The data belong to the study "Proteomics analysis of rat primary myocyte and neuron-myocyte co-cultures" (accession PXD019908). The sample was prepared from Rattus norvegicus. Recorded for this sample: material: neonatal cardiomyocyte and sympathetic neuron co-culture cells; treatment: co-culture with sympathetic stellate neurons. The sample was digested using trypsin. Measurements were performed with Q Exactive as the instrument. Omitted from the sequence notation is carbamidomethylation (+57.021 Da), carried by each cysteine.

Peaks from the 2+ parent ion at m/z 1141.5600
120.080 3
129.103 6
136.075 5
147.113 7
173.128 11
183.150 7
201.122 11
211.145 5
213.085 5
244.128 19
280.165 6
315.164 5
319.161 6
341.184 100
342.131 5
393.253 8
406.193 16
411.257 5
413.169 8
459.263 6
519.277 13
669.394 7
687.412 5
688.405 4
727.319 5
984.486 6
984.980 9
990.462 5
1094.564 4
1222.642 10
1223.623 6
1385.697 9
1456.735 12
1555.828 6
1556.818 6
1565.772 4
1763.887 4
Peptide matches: none found
Measured neutral mass: 2281.105 Da